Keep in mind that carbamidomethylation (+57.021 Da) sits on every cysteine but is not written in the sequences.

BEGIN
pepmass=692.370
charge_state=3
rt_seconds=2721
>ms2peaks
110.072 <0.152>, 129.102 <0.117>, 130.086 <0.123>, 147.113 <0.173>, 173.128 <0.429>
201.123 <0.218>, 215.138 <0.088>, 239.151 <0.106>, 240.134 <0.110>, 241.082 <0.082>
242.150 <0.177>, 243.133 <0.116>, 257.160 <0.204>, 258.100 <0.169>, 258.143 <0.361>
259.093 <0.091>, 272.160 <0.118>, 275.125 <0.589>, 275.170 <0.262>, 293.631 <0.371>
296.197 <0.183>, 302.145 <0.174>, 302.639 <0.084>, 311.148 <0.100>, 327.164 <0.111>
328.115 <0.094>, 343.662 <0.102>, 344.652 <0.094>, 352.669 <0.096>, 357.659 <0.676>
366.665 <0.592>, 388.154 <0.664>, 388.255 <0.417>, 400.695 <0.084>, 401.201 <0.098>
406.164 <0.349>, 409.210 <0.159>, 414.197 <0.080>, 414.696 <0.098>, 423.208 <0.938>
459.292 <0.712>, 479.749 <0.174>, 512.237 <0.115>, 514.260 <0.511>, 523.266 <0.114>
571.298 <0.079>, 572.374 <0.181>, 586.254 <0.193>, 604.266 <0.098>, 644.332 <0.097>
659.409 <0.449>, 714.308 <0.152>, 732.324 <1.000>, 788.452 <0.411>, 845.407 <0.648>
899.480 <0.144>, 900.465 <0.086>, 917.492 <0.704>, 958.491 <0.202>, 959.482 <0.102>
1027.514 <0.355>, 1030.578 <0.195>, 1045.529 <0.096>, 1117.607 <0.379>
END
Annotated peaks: 147.11 y1, 275.17 y2, 388.26 y3, 459.29 y4, 572.37 y5, 659.41 y6, 788.45 y7, 917.49 y8, 1030.58 y9, 1117.61 y10, 275.13 b2, 406.16 b3, 604.27 b5, 302.64 b5++, 732.32 b6, 366.67 b6++, 845.41 b7, 423.21 b7++, 958.49 b8, 479.75 b8++, 1045.53 b9, 523.27 b9++, 644.33 b11++, 129.10 y1-H2O, 130.09 y1-NH3, 257.16 y2-H2O, 258.14 y2-NH3, 899.48 y8-H2O, 900.47 y8-NH3, 388.15 b3-H2O, 586.25 b5-H2O, 293.63 b5-H2O++, 714.31 b6-H2O, 357.66 b6-H2O++, 414.70 b7-NH3++, 1027.51 b9-H2O, 514.26 b9-H2O++, 571.30 b10-NH3++, 173.13 LS-CO internal, 201.12 LS internal, 215.14 IE-CO internal, 241.08 EE-H2O internal, 242.15 QL internal, 243.13 IE internal, 259.09 EE internal, 272.16 SLA internal, 327.16 PTQ internal, 401.20 ESLA internal, 110.07 Imm-H
Candidate: HHMPTQLLSIEESLALQK
ID confidence: very strong
Modifications: none
Explained intensity: 89%
Organism: Homo sapiens
Precursor neutral mass: 2074.088 Da
Residues whose order the peaks leave open: P4-T5

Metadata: Derived from Homo sapiens. These are HCD spectra.